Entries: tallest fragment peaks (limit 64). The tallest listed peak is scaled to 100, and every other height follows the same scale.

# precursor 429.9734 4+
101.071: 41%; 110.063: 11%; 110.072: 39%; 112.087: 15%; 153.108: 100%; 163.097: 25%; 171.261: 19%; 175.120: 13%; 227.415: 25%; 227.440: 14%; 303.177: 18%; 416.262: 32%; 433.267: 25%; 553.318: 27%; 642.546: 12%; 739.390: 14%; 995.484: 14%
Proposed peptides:
  (+304.21)-QAQQAM(+15.99)DAHLQR (99%)
PTMs: an iTRAQ 8-plex tag on the N-terminus and oxidation on M6; Calculated mass: 1715.8680 Da; Matched intensity: 50%; Bonds covered: 6 of 11; Residues the ladder does not order: A2-M6, D7-A8
Peak assignments: 101.07 (imm(Q)), 110.07 (imm(H)), 112.09 (imm(R-NH3)), 175.12 (y1), 303.18 (y2), 416.26 (y3), 433.27 (b1), 553.32 (y4), 739.39 (y6)

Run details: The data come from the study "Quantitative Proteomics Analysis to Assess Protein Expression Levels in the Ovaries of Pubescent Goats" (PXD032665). The biological source of the sample is Capra hircus. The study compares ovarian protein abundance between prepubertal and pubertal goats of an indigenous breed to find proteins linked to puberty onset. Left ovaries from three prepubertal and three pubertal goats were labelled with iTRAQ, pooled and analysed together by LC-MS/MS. Sample conditions: strain: Anhui white goat; material: ovary; itraq mix: prepubertal and pubertal ovaries. Digestion protease: trypsin. The measurements were made on Q Exactive HF.